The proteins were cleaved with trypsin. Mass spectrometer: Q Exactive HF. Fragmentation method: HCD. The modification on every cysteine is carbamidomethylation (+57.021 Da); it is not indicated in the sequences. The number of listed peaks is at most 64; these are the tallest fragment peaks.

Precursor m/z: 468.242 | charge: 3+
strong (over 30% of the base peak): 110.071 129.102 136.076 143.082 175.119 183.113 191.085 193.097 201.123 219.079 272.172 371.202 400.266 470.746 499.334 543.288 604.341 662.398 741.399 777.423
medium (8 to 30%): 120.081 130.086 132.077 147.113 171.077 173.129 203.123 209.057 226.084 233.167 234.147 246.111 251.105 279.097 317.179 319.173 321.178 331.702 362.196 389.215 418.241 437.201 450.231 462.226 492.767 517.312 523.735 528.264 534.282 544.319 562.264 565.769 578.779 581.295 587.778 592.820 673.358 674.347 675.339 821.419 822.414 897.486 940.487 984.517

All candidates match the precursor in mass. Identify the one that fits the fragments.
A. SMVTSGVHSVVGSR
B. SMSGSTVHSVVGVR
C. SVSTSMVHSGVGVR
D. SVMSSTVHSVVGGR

Result: A, SMVTSGVHSVVGSR. Compare the matched b and y ions: 13 for A, 3 for B, 2 for C and 2 for D.

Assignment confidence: very high
Interpreted peaks:
110.071 → imm H
175.119 → y1
191.085 → a2
219.079 → b2
319.173 → y3
362.196 → y7-H2O^2
371.202 → y7^2
418.241 → y4
492.767 → y10^2
517.312 → y5
534.282 → y11-H2O^2
543.288 → y11^2
592.820 → y12^2
604.341 → y6
741.399 → y7
897.486 → y9
984.517 → y10
Further peaks fit a co-eluting peptide: NQGYYDYVKPR [z=3] - y2 272.172, y3 400.266, y4 499.334, y5 662.398, y6 777.423, y7 940.487